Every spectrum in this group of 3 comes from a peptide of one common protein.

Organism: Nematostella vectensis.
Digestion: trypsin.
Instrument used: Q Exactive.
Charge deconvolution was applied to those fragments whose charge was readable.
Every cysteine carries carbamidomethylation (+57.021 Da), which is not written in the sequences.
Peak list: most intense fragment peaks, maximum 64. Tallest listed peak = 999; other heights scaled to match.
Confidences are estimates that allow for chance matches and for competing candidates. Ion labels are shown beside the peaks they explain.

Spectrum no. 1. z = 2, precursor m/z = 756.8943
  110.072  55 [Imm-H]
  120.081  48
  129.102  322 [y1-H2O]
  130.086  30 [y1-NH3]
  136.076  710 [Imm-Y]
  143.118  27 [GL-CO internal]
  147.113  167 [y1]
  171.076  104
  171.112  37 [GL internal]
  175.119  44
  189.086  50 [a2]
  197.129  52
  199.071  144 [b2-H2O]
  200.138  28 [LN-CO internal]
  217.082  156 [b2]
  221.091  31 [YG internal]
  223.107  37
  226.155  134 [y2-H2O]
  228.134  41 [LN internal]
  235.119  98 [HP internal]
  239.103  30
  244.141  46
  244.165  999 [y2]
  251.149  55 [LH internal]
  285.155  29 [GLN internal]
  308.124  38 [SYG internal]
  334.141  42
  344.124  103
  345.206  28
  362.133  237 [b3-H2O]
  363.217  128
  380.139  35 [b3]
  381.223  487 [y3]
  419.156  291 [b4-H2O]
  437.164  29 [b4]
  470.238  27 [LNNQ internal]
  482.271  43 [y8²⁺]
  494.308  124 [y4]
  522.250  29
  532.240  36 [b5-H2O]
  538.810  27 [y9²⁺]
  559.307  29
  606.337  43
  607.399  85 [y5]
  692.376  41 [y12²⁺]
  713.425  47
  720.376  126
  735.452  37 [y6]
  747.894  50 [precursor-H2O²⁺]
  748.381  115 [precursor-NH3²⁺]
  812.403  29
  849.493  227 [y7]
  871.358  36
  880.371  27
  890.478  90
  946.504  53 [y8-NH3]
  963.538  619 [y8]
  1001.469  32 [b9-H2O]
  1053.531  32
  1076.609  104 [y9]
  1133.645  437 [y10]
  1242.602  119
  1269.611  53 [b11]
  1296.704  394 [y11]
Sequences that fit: {"ESYGLNNQILHPK": 0.99}

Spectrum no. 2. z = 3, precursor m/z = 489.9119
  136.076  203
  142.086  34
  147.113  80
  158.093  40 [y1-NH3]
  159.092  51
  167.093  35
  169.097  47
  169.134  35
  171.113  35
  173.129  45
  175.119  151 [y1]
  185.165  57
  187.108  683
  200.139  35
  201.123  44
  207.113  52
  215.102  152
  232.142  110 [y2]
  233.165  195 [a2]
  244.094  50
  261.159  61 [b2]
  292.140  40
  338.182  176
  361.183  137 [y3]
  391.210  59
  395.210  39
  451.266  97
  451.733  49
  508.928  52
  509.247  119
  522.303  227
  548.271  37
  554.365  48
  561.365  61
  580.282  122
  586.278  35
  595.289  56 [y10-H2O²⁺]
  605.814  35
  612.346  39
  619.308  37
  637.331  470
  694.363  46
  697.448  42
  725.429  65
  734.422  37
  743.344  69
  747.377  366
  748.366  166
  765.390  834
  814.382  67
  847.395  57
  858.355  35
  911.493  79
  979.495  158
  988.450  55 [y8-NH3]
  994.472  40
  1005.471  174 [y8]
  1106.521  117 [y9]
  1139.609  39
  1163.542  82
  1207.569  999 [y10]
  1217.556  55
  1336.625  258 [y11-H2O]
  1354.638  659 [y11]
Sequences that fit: {"IFTTPERFDEGR": 0.99}

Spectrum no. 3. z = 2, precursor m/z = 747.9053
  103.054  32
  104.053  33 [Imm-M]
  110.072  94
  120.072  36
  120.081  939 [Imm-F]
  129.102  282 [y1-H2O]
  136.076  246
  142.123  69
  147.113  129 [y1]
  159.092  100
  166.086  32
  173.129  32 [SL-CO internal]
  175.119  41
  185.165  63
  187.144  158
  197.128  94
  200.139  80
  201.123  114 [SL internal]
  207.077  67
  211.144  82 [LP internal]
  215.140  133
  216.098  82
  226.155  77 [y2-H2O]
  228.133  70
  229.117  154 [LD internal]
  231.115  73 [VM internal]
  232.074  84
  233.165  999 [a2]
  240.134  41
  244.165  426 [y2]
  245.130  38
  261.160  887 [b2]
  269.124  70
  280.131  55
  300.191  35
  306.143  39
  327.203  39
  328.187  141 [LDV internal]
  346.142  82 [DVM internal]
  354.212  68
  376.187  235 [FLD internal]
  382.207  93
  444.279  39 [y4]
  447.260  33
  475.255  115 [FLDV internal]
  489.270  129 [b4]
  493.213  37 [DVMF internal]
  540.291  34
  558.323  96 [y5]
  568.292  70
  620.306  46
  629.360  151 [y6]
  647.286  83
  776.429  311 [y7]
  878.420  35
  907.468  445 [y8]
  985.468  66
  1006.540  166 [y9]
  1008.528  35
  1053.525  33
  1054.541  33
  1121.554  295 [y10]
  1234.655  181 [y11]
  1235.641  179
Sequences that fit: {"IFLDVMFANSLPK": 0.99}

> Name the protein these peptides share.
Dimethylglycine dehydrogenase, mitochondrial (NEMVEDRAFT_v1g243380, A7S7H8).

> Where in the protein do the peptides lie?
IFTTPERFDEGR (140-151), ESYGLNNQILHPK (449-461), IFLDVMFANSLPK (551-563).

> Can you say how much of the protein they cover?
38/873 residues (4%).